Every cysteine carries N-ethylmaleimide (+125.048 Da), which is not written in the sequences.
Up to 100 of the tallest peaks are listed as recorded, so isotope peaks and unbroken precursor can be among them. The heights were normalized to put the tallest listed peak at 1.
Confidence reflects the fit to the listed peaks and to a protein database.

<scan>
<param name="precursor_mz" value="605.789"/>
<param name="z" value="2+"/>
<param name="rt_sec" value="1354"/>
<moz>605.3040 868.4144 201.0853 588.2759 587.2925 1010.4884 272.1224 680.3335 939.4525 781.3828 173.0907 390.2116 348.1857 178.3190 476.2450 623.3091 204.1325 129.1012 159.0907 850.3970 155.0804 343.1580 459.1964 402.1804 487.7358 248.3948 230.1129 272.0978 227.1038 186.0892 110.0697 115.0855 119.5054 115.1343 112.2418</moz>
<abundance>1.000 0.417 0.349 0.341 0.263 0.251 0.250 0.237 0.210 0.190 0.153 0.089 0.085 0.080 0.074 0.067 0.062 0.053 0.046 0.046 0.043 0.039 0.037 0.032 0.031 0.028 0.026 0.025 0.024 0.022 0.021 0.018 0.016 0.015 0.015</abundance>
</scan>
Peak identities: y2 204.1325, y4 348.1857, y6 476.2450, y7 623.3091, y8 680.3335, y9 781.3828, y10 868.4144, y11 939.4525, y12 1010.4884, b2 201.0853, b3 272.1224, b4 343.1580, y1-18 129.1012, y10-18 850.3970, a2 173.0907, internal-AAS 230.1129
Candidates:
#1 AQ[+0.9840]AASTGFGASGGK (fairly confident)
Modifications: deamidation on Q2 | Elemental formula: C50H79N15O20 | Calculated mass: 1209.5626 Da | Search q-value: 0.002 | Order not shown by the fragments: A1-Q2, G9-A10, S11-G12, G13-K14

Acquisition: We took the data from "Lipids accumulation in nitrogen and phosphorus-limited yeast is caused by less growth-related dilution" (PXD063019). Species listed for the study: Yarrowia lipolytica and Rhodotorula toruloides. The enzyme used for digestion was trypsin. Ion dissociation was performed by HCD.